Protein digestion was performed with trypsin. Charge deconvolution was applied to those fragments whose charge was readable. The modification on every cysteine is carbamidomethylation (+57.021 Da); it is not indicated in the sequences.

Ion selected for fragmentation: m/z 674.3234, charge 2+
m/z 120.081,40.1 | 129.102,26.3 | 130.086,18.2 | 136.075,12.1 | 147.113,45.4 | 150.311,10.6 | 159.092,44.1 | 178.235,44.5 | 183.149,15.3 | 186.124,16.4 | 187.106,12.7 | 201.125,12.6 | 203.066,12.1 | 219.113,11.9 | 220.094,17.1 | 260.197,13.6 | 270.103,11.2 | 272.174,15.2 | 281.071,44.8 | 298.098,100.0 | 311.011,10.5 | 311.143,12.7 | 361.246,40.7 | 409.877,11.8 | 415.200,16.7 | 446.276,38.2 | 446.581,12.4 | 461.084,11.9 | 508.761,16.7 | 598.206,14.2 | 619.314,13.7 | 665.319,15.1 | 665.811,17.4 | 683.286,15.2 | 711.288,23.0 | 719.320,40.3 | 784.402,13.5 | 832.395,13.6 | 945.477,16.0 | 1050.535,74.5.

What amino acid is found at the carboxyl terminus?
K, that is, lysine.

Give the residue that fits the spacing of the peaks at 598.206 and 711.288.
Spacing 113.082 -> leucine or isoleucine (L/I), residue mass 113.084.

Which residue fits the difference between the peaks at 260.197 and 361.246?
Delta = 101.049; match: threonine (T) (residue mass 101.048).

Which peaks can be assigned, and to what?
y1 = 147.11, y2 = 260.20, y3 = 361.25, b2 = 298.10, b6 = 598.21, b7 = 711.29, y1-18 = 129.10, y1-17 = 130.09, a2 = 270.10, prec-18(2+) = 665.32, prec-17(2+) = 665.81, Imm-F = 120.08

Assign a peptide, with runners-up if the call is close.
{"CHGGDALFETLK": "high"}

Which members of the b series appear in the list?
b2, b6 and b7.

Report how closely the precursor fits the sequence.
The calculated m/z equals 674.3217; accordingly, the error equals +2.5 ppm.

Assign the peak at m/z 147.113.
m/z 147.113 is assigned as y1, that is, the last residue (K), charge 1+.